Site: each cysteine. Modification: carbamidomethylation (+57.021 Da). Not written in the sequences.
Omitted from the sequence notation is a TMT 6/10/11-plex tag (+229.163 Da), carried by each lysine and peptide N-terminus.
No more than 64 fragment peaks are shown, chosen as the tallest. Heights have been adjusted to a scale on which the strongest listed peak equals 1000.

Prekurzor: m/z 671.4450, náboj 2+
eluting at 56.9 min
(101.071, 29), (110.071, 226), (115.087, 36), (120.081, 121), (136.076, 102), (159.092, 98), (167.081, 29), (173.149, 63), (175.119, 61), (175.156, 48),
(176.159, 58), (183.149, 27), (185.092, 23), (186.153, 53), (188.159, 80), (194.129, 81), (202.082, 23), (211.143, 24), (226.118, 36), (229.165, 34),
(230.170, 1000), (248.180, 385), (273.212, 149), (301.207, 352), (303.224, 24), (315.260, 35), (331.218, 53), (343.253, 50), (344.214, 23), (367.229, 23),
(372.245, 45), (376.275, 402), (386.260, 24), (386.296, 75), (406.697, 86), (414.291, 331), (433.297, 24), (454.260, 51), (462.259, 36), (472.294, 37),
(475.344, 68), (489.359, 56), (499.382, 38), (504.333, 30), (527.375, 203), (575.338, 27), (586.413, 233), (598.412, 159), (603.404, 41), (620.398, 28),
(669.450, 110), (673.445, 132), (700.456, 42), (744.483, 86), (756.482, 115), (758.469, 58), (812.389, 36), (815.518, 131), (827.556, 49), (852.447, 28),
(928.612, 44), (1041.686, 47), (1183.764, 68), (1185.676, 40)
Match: ALIAASPLK [99%]
PTMs: only the fixed ones
Formula: C57[13C]8H114N12[15N]2O15
Mass error: -3.2 ppm
Backbone bonds with an ion: 8 of 8
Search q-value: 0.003
Neutral mass: 1340.875 Da
Residues the ladder does not order: none
Labelled peaks: 376.275 y1, 489.359 y2, 586.413 y3, 673.445 y4, 744.483 y5, 815.518 y6, 1041.686 y8, 301.207 b1, 414.291 b2, 527.375 b3, 598.412 b4, 669.450 b5, 756.482 b6, 273.212 a1, 386.296 a2, 499.382 a3, 167.081 int. SP-18, 183.149 int. PL-28, 185.092 int. SP, 211.143 int. PL, 230.170 tag ion

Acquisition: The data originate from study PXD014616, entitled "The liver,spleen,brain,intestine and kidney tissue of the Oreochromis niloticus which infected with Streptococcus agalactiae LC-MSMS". Sample source (organism): Oreochromis niloticus niloticus. Recorded for this sample: fraction: 10. Proteolytic enzyme: trypsin. Spectra were recorded on Q Exactive using HCD fragmentation.